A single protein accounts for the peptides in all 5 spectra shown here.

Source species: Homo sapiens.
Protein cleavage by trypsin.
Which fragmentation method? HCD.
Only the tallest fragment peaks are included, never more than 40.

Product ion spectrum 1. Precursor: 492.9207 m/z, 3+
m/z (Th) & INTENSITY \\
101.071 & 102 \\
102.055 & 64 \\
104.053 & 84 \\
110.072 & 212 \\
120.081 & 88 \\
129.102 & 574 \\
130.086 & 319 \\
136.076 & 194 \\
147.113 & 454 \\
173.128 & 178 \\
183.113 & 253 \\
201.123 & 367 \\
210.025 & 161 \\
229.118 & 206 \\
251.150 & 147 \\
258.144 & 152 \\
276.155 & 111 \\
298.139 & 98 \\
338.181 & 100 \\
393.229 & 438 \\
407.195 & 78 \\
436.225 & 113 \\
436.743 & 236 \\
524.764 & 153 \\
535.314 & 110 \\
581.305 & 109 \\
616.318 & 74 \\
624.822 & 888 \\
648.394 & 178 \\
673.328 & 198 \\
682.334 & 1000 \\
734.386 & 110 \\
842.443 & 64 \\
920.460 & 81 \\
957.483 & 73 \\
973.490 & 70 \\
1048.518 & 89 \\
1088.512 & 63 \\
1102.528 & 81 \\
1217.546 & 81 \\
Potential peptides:
- LDSLQTRQQMEK 99%
Ion assignments: 101.071 [Q immonium], 102.055 [E immonium], 104.053 [M immonium], 129.102 [y1-H2O], 130.086 [y1-NH3], 147.113 [y1], 201.123 [a2], 229.118 [b2], 258.144 [y2-H2O], 276.155 [y2], 298.139 [b3-H2O], 407.195 [y3], 524.764 [y8²⁺], 581.305 [y9²⁺], 624.822 [y10²⁺], 673.328 [y11-H2O²⁺], 682.334 [y11²⁺], 920.460 [y7], 1048.518 [y8]

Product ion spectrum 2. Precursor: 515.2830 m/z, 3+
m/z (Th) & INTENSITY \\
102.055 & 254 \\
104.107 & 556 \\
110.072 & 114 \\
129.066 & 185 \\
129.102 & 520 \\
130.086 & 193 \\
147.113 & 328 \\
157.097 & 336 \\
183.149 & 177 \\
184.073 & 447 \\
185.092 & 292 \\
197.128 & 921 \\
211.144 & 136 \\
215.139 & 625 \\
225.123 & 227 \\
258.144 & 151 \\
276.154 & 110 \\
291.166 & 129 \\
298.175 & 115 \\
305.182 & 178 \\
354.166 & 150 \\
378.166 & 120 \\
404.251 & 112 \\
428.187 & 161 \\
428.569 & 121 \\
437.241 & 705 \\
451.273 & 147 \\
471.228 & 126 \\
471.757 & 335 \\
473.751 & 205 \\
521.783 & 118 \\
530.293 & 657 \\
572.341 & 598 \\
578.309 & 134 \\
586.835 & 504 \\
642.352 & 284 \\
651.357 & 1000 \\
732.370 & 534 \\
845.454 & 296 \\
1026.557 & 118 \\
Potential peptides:
- EIEILRQEEKEK 99%
Ion assignments: 102.055 [a1], 129.102 [y1-H2O], 130.086 [y1-NH3], 147.113 [y1], 215.139 [a2], 225.123 [b2-H2O], 258.144 [y2-H2O], 276.154 [y2], 354.166 [b3-H2O], 404.251 [y3], 473.751 [y7²⁺], 521.783 [y8-NH3²⁺], 530.293 [y8²⁺], 586.835 [y9²⁺], 642.352 [y10-H2O²⁺], 651.357 [y10²⁺]
Further peaks fit a co-eluting peptide: SPIC(+57.02)PALSGK (2+), giving 185.092 [b2], 291.166 [y3], 298.175 [b3], 572.341 [y6], 732.370 [y7], 845.454 [y8]

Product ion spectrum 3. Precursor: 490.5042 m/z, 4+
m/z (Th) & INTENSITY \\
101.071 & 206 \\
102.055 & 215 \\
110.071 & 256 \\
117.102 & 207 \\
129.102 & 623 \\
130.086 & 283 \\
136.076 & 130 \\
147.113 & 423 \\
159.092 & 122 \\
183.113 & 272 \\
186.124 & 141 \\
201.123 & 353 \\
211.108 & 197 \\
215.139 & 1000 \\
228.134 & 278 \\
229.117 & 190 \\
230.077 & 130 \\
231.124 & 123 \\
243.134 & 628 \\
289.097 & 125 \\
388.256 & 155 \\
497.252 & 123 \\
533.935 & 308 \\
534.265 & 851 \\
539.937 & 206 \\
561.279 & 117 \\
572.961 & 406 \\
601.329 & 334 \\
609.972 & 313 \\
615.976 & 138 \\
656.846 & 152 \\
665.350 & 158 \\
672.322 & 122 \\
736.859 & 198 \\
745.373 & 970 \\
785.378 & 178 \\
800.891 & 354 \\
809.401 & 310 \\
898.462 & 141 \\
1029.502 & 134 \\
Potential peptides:
- LEVQC(+57.02)QAEKVRDDLQK 99%
Ion assignments: 101.071 [Q immonium], 102.055 [E immonium], 129.102 [y1-H2O], 130.086 [y1-NH3], 147.113 [y1], 201.123 [internal EV-CO], 211.108 [internal EV-H2O], 215.139 [a2], 228.134 [internal VQ], 229.117 [internal EV], 243.134 [b2], 289.097 [internal QC(+57.02)], 388.256 [y3], 497.252 [y12³⁺], 539.937 [y13³⁺], 572.961 [y14³⁺], 601.329 [y10²⁺], 615.976 [y15³⁺], 656.846 [y11-NH3²⁺], 736.859 [y12-NH3²⁺], 745.373 [y12²⁺], 800.891 [y13-NH3²⁺], 809.401 [y13²⁺]

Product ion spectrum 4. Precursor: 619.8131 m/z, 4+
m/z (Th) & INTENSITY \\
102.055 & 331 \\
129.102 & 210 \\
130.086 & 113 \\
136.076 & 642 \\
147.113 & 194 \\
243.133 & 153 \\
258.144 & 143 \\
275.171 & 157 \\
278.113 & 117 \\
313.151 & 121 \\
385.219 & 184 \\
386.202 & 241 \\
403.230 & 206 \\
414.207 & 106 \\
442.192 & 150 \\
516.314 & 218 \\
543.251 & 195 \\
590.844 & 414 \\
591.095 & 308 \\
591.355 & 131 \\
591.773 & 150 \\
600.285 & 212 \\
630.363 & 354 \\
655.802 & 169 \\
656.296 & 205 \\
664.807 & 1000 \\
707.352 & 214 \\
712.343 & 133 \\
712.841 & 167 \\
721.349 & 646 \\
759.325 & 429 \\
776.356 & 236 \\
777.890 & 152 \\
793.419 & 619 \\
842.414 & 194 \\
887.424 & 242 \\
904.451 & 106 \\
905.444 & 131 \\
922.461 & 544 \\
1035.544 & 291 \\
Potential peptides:
- REQESEKPSQELLEYNIQQK 99%
Ion assignments: 102.055 [E immonium], 129.102 [y1-H2O], 130.086 [y1-NH3], 136.076 [Y immonium], 147.113 [y1], 243.133 [internal EL], 258.144 [y2-NH3], 275.171 [y2], 278.113 [internal YN], 313.151 [internal PSQ], 385.219 [y3-H2O], 386.202 [y3-NH3], 403.230 [y3], 414.207 [b3], 442.192 [internal PSQE], 516.314 [y4], 543.251 [b4], 591.773 [b10-NH3²⁺], 600.285 [b10²⁺], 655.802 [b11-H2O²⁺], 656.296 [b11-NH3²⁺], 664.807 [b11²⁺], 712.343 [b12-H2O²⁺], 712.841 [b12-NH3²⁺], 721.349 [b12²⁺], 759.325 [b6], 777.890 [b13²⁺], 793.419 [y6], 842.414 [b14²⁺], 887.424 [b7], 904.451 [y7-H2O], 922.461 [y7], 1035.544 [y8]

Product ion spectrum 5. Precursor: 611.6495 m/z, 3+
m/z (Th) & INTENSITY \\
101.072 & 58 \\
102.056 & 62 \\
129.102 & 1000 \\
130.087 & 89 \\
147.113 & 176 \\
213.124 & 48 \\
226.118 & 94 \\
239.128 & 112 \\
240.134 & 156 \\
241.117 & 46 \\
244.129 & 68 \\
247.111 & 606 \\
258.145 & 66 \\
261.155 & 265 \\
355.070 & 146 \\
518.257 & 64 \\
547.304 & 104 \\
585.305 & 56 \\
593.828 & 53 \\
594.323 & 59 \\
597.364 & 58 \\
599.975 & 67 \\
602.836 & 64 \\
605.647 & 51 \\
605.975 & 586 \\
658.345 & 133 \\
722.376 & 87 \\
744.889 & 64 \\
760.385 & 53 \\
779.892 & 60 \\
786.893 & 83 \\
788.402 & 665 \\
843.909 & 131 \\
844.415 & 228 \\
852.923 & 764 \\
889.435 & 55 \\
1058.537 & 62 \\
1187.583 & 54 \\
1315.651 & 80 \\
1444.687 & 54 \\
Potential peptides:
- KESTTRLQELEQENK 99%
Ion assignments: 101.072 [Q immonium], 102.056 [E immonium], 129.102 [y1-H2O], 130.087 [y1-NH3], 147.113 [y1], 240.134 [b2-H2O], 241.117 [b2-NH3], 244.129 [y2-NH3], 258.145 [b2], 261.155 [y2], 518.257 [y4], 585.305 [b10-NH3²⁺], 593.828 [b10²⁺], 605.647 [prec-H2O³⁺], 605.975 [prec-NH3³⁺], 658.345 [b11²⁺], 722.376 [b12²⁺], 744.889 [y12²⁺], 760.385 [y6], 779.892 [y13-NH3²⁺], 786.893 [b13²⁺], 788.402 [y13²⁺], 843.909 [b14²⁺], 844.415 [y14-NH3²⁺], 852.923 [y14²⁺], 889.435 [y7]

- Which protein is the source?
  A-kinase anchor protein 9 (AKAP9, Q99996).